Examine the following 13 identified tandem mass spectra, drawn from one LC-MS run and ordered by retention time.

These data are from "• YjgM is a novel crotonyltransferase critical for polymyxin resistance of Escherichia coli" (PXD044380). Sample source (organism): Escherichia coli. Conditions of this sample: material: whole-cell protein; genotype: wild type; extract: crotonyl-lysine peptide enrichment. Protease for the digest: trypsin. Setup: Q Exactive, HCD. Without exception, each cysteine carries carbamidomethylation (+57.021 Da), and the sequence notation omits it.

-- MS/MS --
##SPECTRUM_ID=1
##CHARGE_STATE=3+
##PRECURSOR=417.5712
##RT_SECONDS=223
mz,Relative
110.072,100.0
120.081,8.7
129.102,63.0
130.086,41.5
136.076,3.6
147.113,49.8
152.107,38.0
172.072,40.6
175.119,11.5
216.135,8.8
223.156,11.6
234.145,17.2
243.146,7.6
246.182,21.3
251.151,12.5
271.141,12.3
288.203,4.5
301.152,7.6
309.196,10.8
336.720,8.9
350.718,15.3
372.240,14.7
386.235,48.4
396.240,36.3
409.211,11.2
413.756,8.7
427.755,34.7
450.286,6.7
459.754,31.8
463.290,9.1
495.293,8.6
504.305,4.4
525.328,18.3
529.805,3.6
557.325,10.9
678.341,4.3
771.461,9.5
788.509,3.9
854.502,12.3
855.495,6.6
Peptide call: HLRPK[Crotonyl]AM[Oxidation]VSK
P(correct): 0.99
Calculated mass: 1249.6965 Da
Backbone bonds with an ion: 8 of 9
Neutral mass: 1249.692 Da
Identified fragments:
y1: 147.113
y2: 234.145
y9²⁺: 557.325
b2: 251.151
b4: 504.305
b5²⁺: 350.718
b6: 771.461
b6²⁺: 386.235
b7²⁺: 459.754
y1-H2O: 129.102
y1-NH3: 130.086
y2-H2O: 216.135
y9-CH4SO²⁺: 525.328
b7-CH4SO: 854.502
a2: 223.156
p-CH4SO³⁺: 396.240
internal RPK[Crotonyl]: 450.286
imm. H: 110.072

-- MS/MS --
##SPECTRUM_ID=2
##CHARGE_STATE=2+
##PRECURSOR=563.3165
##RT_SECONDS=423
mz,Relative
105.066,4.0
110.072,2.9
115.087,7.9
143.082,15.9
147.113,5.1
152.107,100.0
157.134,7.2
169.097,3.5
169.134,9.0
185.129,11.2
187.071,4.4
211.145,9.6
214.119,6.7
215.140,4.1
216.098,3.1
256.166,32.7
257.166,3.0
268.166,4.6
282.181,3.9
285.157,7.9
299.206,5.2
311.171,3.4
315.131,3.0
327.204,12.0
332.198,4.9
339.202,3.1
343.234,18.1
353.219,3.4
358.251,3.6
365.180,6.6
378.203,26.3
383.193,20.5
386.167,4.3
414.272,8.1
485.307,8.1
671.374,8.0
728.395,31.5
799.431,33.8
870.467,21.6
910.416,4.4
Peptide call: AALAAGGEAAK[Crotonyl]K
P(correct): 0.85
Other candidates: AALAAGGEAAKK[Crotonyl] (confidence 0.15)
Calculated mass: 1124.6190 Da
Backbone bonds with an ion: 9 of 11
Neutral mass: 1124.618 Da
Identified fragments (top candidate):
y1: 147.113
y2: 343.234
y3: 414.272
y4: 485.307
y6: 671.374
y7: 728.395
y8: 799.431
y9: 870.467
b2: 143.082
b3: 256.166
b4: 327.204
a2: 115.087
a4: 299.206
internal AL-CO: 157.134
internal AL: 185.129
internal GE: 187.071
internal AK[Crotonyl]: 268.166
internal AGGE: 315.131
internal AAK[Crotonyl]: 339.202

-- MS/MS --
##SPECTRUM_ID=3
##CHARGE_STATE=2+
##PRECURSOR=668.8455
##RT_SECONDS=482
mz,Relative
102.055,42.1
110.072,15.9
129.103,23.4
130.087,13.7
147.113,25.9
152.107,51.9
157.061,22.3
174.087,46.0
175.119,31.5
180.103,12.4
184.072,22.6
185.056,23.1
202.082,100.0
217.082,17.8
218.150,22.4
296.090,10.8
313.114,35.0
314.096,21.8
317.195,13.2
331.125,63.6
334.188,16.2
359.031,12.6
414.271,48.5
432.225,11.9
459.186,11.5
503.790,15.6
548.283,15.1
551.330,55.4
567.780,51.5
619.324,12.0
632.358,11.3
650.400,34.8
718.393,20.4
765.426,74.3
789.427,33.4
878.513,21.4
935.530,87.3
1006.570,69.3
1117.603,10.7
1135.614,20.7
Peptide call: NSEAGIDVHK[Crotonyl]AK
P(correct): 0.99
Calculated mass: 1335.6783 Da
Backbone bonds with an ion: 10 of 11
Neutral mass: 1335.676 Da
Identified fragments:
y1: 147.113
y2: 218.150
y3: 414.271
y4: 551.330
y5: 650.400
y6: 765.426
y7: 878.513
y8: 935.530
y9: 1006.570
y9²⁺: 503.790
y10: 1135.614
b2: 202.082
b3: 331.125
b5: 459.186
y1-H2O: 129.103
y1-NH3: 130.087
y10-H2O: 1117.603
b2-H2O: 184.072
b2-NH3: 185.056
b3-H2O: 313.114
b3-NH3: 314.096
a2: 174.087
internal SE: 217.082
internal HK[Crotonyl]: 334.188
internal DVHK[Crotonyl]: 548.283
imm. E: 102.055
imm. H: 110.072

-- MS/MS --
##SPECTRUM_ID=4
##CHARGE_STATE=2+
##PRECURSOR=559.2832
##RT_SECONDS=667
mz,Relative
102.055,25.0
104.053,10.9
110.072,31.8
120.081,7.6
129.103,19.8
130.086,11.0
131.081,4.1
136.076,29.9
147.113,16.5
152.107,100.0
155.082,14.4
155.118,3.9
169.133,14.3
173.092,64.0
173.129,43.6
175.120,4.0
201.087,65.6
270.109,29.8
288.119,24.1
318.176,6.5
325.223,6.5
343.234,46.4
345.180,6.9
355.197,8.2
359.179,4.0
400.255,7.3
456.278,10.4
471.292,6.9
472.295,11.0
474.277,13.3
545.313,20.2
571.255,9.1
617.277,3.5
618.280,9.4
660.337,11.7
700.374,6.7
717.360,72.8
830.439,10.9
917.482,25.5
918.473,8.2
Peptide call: AESIGDAMK[Crotonyl]K
P(correct): 0.99
Calculated mass: 1116.5485 Da
Backbone bonds with an ion: 8 of 9
Neutral mass: 1116.552 Da
Identified fragments:
y1: 147.113
y2: 343.234
y3: 474.277
y4: 545.313
y5: 660.337
y6: 717.360
y6²⁺: 359.179
y7: 830.439
y8: 917.482
b2: 201.087
b3: 288.119
y1-H2O: 129.103
y1-NH3: 130.086
y2-H2O: 325.223
b3-H2O: 270.109
a2: 173.092
imm. E: 102.055
imm. M: 104.053

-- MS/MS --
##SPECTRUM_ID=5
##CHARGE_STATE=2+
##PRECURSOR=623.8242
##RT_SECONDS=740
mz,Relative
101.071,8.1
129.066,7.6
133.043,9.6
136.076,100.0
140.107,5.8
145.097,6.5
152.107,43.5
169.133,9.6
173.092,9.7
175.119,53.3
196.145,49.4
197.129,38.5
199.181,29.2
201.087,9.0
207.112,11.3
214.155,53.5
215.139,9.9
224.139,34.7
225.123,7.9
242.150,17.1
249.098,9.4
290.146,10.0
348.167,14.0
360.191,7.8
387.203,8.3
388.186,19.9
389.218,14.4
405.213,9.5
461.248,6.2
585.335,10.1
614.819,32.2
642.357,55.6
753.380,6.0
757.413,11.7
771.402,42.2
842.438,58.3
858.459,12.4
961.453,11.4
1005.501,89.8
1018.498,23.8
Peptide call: QLYAEGK[Crotonyl]VDR
P(correct): 0.99
Calculated mass: 1245.6354 Da
Backbone bonds with an ion: 8 of 9
Neutral mass: 1245.634 Da
Identified fragments:
y1: 175.119
y2: 290.146
y3: 389.218
y4: 585.335
y5: 642.357
y6: 771.402
y7: 842.438
y8: 1005.501
b2: 242.150
b3: 405.213
b2-H2O: 224.139
b2-NH3: 225.123
b3-H2O: 387.203
b3-NH3: 388.186
a1: 101.071
a2: 214.155
p-H2O²⁺: 614.819
internal AE-CO: 173.092
internal AE: 201.087
imm. Y: 136.076

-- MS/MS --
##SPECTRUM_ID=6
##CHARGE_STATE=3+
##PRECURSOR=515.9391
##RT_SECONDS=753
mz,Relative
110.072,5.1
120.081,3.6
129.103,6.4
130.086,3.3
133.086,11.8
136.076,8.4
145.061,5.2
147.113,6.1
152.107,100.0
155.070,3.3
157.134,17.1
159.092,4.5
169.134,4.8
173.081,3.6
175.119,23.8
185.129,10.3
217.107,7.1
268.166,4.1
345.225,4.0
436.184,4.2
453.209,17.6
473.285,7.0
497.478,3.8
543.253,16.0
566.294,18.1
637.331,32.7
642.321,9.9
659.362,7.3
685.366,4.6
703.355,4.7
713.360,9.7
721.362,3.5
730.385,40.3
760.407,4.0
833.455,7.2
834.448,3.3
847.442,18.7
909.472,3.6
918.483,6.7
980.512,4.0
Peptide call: RQEEVAK[Crotonyl]AIYDR
P(correct): 0.99
Calculated mass: 1544.7947 Da
Backbone bonds with an ion: 7 of 11
Neutral mass: 1544.795 Da
Identified fragments:
y1: 175.119
y3: 453.209
y4: 566.294
y5: 637.331
y6: 833.455
b4: 543.253
b5: 642.321
b6: 713.360
b7: 909.472
b8: 980.512
y3-NH3: 436.184
a6: 685.366
imm. Y: 136.076
Probable co-eluting peptide: LASTWQGIR, 2+, precursor 516.29. Ions: b2 185.129, y3 345.225, y4 473.285, y5 659.362, y6 760.407, y7 847.442, y8 918.483

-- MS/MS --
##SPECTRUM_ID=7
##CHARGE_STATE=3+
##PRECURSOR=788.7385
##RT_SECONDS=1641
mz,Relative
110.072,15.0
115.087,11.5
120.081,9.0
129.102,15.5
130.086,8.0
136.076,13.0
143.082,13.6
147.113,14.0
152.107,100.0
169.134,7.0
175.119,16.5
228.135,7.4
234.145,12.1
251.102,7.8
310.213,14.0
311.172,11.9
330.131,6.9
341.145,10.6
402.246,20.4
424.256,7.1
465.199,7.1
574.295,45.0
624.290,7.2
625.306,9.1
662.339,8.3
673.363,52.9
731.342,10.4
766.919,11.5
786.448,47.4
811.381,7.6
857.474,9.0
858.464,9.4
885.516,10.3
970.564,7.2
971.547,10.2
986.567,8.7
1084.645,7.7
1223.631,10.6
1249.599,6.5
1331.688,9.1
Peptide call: AALNK[Crotonyl]MQAHSEETVIVGDNLR
P(correct): 0.99
Calculated mass: 2363.1903 Da
Backbone bonds with an ion: 10 of 20
Neutral mass: 2363.194 Da
Identified fragments:
y1: 175.119
y3: 402.246
y5: 574.295
y6: 673.363
y7: 786.448
y8: 885.516
y9: 986.567
y12: 1331.688
b2: 143.082
b11: 1249.599
b11²⁺: 625.306
b13-H2O²⁺: 731.342
a2: 115.087
internal LN: 228.135
internal NK[Crotonyl]: 311.172
internal LNK[Crotonyl]: 424.256
imm. H: 110.072

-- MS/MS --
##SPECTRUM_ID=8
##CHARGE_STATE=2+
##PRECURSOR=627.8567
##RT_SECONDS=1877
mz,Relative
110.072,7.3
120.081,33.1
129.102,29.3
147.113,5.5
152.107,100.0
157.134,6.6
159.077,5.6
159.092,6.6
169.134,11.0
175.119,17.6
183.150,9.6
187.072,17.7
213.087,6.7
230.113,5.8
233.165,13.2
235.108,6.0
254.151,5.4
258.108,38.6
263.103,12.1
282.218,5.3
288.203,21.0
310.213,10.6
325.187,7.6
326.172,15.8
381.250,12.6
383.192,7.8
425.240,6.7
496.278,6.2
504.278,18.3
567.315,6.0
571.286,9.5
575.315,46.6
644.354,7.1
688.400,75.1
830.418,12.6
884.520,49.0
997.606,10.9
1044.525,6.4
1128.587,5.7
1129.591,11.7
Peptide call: ADALK[Crotonyl]LASELR
P(correct): 0.99
Calculated mass: 1253.6980 Da
Backbone bonds with an ion: 8 of 10
Neutral mass: 1253.699 Da
Identified fragments:
y1: 175.119
y2: 288.203
y4: 504.278
y5: 575.315
y6: 688.400
y7: 884.520
y8: 997.606
b2: 187.072
b3: 258.108
b5: 567.315
a2: 159.077
a3: 230.113
internal LK[Crotonyl]-CO: 282.218
internal LK[Crotonyl]: 310.213
internal ALK[Crotonyl]: 381.250
internal DALK[Crotonyl]: 496.278

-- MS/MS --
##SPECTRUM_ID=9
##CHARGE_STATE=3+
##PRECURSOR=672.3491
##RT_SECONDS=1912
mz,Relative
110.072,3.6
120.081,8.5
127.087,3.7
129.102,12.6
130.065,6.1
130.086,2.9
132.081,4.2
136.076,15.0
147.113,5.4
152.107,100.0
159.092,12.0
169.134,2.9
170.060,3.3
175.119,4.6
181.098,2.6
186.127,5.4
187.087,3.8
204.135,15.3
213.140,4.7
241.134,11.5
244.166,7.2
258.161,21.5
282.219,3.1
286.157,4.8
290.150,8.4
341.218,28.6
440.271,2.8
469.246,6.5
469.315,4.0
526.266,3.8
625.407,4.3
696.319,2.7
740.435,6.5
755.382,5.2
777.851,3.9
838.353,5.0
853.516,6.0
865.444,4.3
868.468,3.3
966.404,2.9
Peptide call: WVAMGEEYK[Crotonyl]LDGVKPPK
P(correct): 0.99
Calculated mass: 2014.0234 Da
Backbone bonds with an ion: 9 of 16
Neutral mass: 2014.025 Da
Identified fragments:
y1: 147.113
y2: 244.166
y3: 341.218
y4: 469.315
y6: 625.407
y7: 740.435
y8: 853.516
y15²⁺: 865.444
b2: 286.157
b8: 966.404
y1-H2O: 129.102
y1-NH3: 130.086
a2: 258.161
imm. Y: 136.076
imm. W: 159.092

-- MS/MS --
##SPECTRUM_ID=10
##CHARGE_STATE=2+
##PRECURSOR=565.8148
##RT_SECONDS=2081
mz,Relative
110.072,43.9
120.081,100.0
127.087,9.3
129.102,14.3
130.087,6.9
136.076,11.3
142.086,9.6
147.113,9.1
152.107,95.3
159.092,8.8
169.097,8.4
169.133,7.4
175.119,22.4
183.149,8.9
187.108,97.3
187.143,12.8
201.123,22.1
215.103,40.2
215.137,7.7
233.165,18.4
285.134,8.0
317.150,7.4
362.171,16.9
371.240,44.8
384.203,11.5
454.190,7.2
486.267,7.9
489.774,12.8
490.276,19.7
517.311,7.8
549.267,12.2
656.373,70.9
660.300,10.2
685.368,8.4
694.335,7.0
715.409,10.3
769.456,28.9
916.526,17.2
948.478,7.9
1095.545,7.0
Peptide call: DVFLGLDK[Crotonyl]R
P(correct): 0.99
Calculated mass: 1129.6132 Da
Backbone bonds with an ion: 6 of 8
Neutral mass: 1129.615 Da
Identified fragments:
y1: 175.119
y2: 371.240
y3: 486.267
y5: 656.373
y6: 769.456
y7: 916.526
b2: 215.103
b3: 362.171
a2: 187.108
imm. F: 120.081

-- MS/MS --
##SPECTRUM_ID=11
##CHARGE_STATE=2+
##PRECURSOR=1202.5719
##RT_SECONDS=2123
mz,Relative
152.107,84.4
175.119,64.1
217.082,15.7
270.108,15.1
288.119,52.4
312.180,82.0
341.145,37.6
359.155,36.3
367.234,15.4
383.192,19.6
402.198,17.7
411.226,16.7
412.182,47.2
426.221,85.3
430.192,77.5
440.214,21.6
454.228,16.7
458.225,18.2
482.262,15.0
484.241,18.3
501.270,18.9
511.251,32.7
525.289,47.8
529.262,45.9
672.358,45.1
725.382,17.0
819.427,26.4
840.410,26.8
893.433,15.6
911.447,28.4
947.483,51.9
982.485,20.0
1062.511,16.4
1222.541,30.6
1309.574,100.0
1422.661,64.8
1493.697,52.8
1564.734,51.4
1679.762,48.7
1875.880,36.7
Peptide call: AASEAVK[Crotonyl]DAALSCDQFFVNHR
P(correct): 0.99
Calculated mass: 2403.1277 Da
Backbone bonds with an ion: 17 of 20
Neutral mass: 2403.129 Da
Identified fragments:
y1: 175.119
y2: 312.180
y3: 426.221
y4: 525.289
y5: 672.358
y6: 819.427
y7: 947.483
y8: 1062.511
y9: 1222.541
y10: 1309.574
y11: 1422.661
y12: 1493.697
y13: 1564.734
y14: 1679.762
y15: 1875.880
b4: 359.155
b5: 430.192
b6: 529.262
b7: 725.382
b8: 840.410
b9: 911.447
b10: 982.485
b4-H2O: 341.145
b5-H2O: 412.182
b6-H2O: 511.251
b9-H2O: 893.433
a5: 402.198
a6: 501.270
internal SE: 217.082
internal ASE-H2O: 270.108
internal ASE: 288.119
internal AVK[Crotonyl]: 367.234
internal K[Crotonyl]DA: 383.192
internal VK[Crotonyl]D: 411.226
internal K[Crotonyl]DAA: 454.228
internal AVK[Crotonyl]D: 482.262

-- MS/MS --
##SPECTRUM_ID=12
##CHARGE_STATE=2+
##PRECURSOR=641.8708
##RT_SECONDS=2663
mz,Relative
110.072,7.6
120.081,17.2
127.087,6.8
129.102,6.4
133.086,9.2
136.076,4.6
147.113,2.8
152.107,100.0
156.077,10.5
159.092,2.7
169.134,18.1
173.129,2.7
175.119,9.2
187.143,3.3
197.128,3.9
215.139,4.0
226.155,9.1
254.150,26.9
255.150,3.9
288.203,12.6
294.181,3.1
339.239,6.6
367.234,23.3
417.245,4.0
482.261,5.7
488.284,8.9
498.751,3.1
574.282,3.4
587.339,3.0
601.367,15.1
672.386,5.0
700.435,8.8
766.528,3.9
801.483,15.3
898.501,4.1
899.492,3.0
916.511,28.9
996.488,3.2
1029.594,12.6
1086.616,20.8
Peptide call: K[Crotonyl]GIDTVLAELR
P(correct): 0.99
Calculated mass: 1281.7293 Da
Backbone bonds with an ion: 10 of 10
Neutral mass: 1281.727 Da
Identified fragments:
y1: 175.119
y2: 288.203
y3: 417.245
y4: 488.284
y5: 601.367
y6: 700.435
y7: 801.483
y8: 916.511
y9: 1029.594
y10: 1086.616
b2: 254.150
b3: 367.234
b4: 482.261
y8-H2O: 898.501
a1: 169.134
a2: 226.155
a3: 339.239

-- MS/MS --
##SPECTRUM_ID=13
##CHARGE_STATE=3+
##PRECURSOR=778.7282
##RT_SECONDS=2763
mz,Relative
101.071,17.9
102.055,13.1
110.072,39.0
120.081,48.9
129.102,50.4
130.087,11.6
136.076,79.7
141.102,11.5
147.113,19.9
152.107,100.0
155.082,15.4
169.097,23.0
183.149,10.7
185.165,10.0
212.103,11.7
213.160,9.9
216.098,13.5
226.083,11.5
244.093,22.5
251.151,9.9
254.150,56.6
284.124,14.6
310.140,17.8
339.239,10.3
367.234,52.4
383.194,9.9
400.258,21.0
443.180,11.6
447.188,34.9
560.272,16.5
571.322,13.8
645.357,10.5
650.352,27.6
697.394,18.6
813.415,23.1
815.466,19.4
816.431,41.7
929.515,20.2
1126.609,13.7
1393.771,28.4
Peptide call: NETYAENLQSAAIIGEMVGK[Crotonyl]K
P(correct): 0.85
Calculated mass: 2333.1573 Da
Backbone bonds with an ion: 5 of 20
Neutral mass: 2333.163 Da
Identified fragments:
y1: 147.113
y3: 400.258
y7: 816.431
y8: 929.515
b2: 244.093
y1-H2O: 129.102
y1-NH3: 130.087
b2-H2O: 226.083
a2: 216.098
imm. Q: 101.071
imm. E: 102.055
imm. Y: 136.076